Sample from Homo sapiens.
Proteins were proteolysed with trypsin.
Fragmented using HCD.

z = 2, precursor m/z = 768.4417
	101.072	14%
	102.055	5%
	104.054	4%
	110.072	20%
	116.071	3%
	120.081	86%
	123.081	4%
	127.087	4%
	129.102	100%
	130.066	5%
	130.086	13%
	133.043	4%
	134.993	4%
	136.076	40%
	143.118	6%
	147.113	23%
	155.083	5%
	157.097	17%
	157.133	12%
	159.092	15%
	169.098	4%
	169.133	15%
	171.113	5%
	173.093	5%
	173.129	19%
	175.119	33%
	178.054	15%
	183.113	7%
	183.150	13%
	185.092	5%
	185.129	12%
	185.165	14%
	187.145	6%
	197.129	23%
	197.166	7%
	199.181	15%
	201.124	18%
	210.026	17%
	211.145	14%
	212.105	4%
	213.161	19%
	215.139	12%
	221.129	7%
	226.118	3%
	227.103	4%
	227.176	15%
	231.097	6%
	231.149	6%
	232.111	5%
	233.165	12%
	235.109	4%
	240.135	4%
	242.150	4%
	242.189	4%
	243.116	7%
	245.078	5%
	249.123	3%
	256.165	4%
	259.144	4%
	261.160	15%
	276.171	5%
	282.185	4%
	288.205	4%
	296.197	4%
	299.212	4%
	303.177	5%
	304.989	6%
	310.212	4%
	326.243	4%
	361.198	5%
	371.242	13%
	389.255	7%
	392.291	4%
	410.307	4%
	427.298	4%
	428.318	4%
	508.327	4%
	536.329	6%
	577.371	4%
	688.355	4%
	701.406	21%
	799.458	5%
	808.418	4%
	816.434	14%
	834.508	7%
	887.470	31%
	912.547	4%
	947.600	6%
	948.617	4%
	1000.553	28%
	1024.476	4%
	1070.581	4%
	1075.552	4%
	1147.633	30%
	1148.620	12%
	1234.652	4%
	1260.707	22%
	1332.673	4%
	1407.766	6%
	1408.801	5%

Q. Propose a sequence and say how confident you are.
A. KFLFLADVLQWR
Match probability: 99%

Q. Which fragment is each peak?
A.
immonium Q 101.07
immonium F 120.08
immonium W 159.09
y(1)+ 175.12
b(2)-NH3+ 259.14
b(2)+ 276.17
y(2)+ 361.20
b(3)-H2O+ 371.24
b(3)+ 389.26
a(4)+ 508.33
b(4)+ 536.33
y(5)+ 701.41
y(6)+ 816.43
y(7)+ 887.47
y(8)+ 1000.55
y(9)+ 1147.63
y(10)+ 1260.71
y(11)+ 1407.77

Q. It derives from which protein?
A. Disco-interacting protein 2 homolog A (DIP2A, Q14689), residues 983 to 994.

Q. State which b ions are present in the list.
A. b2, b3 and b4.

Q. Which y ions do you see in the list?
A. y1, y2, y5, y6, y7, y8, y9, y10 and y11.